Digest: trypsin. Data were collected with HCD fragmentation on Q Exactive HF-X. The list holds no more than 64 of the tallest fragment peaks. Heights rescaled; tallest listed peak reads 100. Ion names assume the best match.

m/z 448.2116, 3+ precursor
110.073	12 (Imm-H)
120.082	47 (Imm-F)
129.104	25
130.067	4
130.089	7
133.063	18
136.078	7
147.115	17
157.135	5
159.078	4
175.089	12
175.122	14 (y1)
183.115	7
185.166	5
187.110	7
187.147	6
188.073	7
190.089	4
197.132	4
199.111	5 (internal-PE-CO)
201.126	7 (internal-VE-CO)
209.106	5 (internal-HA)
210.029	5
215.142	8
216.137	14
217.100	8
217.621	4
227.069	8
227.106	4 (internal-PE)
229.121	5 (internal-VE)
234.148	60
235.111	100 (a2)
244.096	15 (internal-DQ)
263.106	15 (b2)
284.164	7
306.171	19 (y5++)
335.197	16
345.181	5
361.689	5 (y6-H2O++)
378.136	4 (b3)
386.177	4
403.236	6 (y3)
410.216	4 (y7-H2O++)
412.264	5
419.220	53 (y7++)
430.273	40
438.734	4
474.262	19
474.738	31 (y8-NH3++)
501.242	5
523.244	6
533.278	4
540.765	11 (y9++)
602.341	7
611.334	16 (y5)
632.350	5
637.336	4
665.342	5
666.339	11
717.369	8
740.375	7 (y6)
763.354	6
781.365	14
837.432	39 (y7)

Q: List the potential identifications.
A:
1) DFDQPEHAVER - very strong

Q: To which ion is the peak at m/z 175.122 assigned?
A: m/z 175.122, ion y1, the last residue (R), charge 1+.